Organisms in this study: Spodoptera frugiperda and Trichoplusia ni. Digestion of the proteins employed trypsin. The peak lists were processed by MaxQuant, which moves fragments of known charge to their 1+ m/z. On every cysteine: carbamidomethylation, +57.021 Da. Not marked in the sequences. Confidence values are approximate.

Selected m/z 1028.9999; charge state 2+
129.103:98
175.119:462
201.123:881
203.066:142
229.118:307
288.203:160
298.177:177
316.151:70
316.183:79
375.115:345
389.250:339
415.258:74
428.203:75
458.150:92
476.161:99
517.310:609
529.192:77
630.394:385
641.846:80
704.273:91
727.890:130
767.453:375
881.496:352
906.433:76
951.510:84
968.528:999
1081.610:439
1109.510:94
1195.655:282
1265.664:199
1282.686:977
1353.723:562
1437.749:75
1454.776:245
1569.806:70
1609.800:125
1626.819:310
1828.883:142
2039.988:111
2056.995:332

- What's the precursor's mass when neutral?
  2055.985 Da = 2 × (m/z − 1.00728).

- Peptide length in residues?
  19 residues in total.

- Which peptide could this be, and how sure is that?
  DISN[Deamidated]GDTASNLSNHIQTLR 98%

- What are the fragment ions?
  175.119 y1; 201.123 a2; 203.066 internal-SN[Deamidated]; 229.118 b2; 288.203 y2; 316.151 b3; 375.115 internal-SN[Deamidated]GD; 389.250 y3; 517.310 y4; 630.394 y5; 641.846 y11^2+; 704.273 b7; 727.890 y13^2+; 767.453 y6; 881.496 y7; 906.433 y17-NH3^2+; 968.528 y8; 1081.610 y9; 1195.655 y10; 1265.664 y11-NH3; 1282.686 y11; 1353.723 y12; 1437.749 y13-NH3; 1454.776 y13; 1569.806 y14; 1609.800 y15-NH3; 1626.819 y15; 1828.883 y17; 2056.995 parent

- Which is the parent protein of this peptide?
  Coiled-coil domain-containing protein 6 isoform X1 (LOC118282320, A0A2H1V6X2, Spodoptera frugiperda), residues 228 to 246; number of other genes with the same peptide: 1.

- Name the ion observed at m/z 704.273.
  m/z 704.273 is b7: the first 7 residues (DISNGDT), charge 1+.

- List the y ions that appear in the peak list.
  y1, y2, y3, y4, y5, y6, y7, y8, y9, y10, y11, y12, y13, y14, y15 and y17.